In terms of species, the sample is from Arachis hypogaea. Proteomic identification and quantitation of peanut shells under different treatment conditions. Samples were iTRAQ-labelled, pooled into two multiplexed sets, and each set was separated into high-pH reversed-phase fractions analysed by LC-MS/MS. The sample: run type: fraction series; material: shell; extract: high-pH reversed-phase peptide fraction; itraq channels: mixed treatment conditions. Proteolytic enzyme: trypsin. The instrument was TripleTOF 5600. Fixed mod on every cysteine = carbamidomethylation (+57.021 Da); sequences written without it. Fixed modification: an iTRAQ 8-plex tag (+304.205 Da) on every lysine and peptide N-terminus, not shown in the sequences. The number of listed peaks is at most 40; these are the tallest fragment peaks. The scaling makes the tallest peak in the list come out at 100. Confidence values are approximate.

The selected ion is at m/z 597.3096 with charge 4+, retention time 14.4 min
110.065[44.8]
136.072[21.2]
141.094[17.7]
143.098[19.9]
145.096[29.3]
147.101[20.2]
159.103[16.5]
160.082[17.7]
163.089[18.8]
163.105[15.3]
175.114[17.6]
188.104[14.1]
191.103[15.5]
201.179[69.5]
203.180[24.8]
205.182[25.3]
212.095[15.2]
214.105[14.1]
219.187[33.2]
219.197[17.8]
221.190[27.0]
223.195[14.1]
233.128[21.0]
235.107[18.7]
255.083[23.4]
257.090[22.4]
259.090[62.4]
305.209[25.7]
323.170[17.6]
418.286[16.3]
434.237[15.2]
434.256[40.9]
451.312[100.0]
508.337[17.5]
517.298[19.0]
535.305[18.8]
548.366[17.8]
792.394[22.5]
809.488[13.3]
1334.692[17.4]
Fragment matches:
451.31,y1
1334.69,y9
434.26,b1
535.31,b2
792.39,b4
517.30,b2-H2O
305.21,tag ion
Leading candidate: ETQEM[Oxidation]IDFAAEHNVK - 90%
Formula: C89[13C]14H164N26[15N]2O34S
Share of listed intensity explained: 24%
Backbone bonds with an ion: 5 of 14
Order taken from the database: Q3-E4, M5-I6, D7-V14